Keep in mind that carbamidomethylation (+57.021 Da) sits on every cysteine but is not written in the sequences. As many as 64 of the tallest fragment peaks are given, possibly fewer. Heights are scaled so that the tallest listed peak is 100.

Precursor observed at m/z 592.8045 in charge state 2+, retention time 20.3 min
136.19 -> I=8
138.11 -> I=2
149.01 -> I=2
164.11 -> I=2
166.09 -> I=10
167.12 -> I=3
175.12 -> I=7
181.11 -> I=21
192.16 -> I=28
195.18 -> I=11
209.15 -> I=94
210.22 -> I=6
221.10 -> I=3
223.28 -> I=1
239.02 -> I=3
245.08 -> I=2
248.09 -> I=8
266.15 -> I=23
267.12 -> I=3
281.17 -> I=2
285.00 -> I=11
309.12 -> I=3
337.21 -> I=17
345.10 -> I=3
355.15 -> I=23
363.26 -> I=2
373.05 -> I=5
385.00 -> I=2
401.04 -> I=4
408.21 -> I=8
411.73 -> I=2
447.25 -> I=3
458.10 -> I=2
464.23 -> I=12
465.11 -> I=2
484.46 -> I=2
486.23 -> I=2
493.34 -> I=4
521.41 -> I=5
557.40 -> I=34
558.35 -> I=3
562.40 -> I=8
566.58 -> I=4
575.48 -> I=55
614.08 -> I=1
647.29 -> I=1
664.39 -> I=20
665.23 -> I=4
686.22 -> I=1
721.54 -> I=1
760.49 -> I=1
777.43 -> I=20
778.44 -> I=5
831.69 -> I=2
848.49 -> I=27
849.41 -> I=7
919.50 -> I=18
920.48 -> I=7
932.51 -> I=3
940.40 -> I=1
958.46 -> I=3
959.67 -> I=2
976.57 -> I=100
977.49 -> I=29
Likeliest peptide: AHGAALAETTSR 99%
Monoisotopic mass: 1183.5945 Da; Precursor error: -0.1 ppm; Explained intensity: 68%; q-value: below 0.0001; Protein's organism: Mycolicibacterium smegmatis
Peak labels:
175.12: y1
181.11: a2
209.15: b2
248.09: b3-H2O
266.15: b3
309.12: a4
337.21: b4
363.26: y3
408.21: b5
447.25: y4-NH3
464.23: y4
465.11: y4 isotope
493.34: a6
521.41: b6
557.40: y11++
664.39: y6
665.23: y6 isotope
777.43: y7
778.44: y7 isotope
848.49: y8
849.41: y8 isotope
919.50: y9
920.48: y9 isotope
958.46: y10-H2O
976.57: y10
977.49: y10 isotope

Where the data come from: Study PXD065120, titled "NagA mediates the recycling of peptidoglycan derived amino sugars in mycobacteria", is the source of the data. The sample analysed here came from Mycolicibacterium smegmatis. The sample: material: whole cells; medium: Middlebrook 7H9; time: mid-exponential phase (OD600 0.8); genotype: nagA deletion mutant. The digestion used trypsin. Spectra were acquired on Orbitrap Fusion. MS2 resolution: low (0.5 m/z tolerance).